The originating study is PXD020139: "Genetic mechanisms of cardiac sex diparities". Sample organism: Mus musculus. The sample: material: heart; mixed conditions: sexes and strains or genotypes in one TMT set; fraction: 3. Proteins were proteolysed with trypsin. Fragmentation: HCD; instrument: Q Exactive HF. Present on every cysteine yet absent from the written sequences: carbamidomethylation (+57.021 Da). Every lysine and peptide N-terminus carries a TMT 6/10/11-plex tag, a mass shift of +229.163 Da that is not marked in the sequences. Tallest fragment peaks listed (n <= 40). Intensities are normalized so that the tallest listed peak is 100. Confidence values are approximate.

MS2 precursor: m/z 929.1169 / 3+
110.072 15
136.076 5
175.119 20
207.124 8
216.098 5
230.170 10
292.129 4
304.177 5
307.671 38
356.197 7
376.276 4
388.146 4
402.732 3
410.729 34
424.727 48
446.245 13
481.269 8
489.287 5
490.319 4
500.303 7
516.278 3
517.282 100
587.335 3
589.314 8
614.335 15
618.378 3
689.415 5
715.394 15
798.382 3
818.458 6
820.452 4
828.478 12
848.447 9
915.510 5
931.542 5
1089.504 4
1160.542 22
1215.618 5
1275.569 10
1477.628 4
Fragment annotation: 175.119 (y1), 798.382 (y6), 1089.504 (y8), 1160.542 (y9), 1275.569 (y10), 1477.628 (y12), 446.245 (b2), 517.282 (b3), 614.335 (b4), 848.447 (b6), 424.727 (b6(2+)), 481.269 (b7(2+)), 589.314 (b9-18(2+)), 489.287 (a3), 820.452 (a6), 292.129 (YQ internal), 110.072 (immonium H), 136.076 (immonium Y), 230.170 (cleaved tag)
Interpretation: SEAPPHIFSISDN[+0.9840]AYQYMLTDR
Conf.: high
Close rivals: none
Modifications: deamidation on N13
Chemical formula: C121[13C]4H186N29[15N]O40S
Mass error: +0.7 ppm
Share of listed intensity explained: 63%
Bonds covered: 11 of 21
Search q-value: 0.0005
Measured neutral mass: 2784.329 Da
Order not fixed by the main ion series: S1-E2, P5-H6, F8-I10, S11-D12, Y15-Q16, Y17-D21